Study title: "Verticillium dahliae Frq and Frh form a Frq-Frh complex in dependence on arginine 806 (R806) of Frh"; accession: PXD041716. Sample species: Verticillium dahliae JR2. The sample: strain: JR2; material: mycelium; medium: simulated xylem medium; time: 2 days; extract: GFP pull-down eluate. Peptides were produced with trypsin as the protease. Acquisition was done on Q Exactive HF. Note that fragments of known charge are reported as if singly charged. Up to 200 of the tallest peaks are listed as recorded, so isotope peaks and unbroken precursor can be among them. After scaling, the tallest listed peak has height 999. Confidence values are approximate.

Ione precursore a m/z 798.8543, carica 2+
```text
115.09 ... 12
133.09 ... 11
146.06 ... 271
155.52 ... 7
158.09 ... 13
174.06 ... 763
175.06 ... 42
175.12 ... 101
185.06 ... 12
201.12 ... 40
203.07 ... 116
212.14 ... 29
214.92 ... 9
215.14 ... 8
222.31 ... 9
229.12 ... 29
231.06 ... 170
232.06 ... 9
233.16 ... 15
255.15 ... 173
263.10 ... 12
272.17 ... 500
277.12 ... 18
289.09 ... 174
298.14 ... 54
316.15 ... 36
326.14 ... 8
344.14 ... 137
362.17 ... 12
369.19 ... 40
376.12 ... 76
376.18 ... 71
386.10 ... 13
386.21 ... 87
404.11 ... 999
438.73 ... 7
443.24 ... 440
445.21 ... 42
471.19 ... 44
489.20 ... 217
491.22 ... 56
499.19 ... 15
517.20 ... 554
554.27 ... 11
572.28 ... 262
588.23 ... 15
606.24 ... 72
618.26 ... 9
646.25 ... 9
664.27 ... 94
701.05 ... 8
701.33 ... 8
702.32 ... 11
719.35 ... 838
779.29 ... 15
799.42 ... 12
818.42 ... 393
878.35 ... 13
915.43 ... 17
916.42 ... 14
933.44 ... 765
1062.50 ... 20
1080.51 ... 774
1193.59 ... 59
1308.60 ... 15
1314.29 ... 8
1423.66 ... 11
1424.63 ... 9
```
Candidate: [+42.0106]-MDDLFDVFEGNPR
Estimated confidence: high
Formula: C70H101N17O24S | Theoretical neutral mass: 1595.6926 Da | Precursor mass error: +0.9 ppm | Explained intensity: 94% | Observed mass: 1595.694 Da
Fragment annotation:
y1	175.12
y2	272.17
y3	386.21
y4	443.24
y5	572.28
y6	719.35
y7	818.42
y8	933.44
y9	1080.51
y10	1193.59
y12	1423.66
b1	174.06
b2	289.09
b3	404.11
b4	517.20
b5	664.27
b6	779.29
y1-17	158.09
y2-17	255.15
y3-17	369.19
y5-18	554.27
y6-17	702.32
y8-18	915.43
y8-17	916.42
y9-18	1062.50
b3-18	386.10
b4-18	499.19
b5-18	646.25
a1	146.06
a3	376.12
a4	489.20
internal DL-28	201.12
internal DD-28	203.07
internal DL	229.12
internal DD	231.06
internal FD	263.10
internal FE	277.12
internal DDL	344.14
internal FDV	362.17
internal DDLF	491.22
b1 M+1	175.06
internal DD M+1	232.06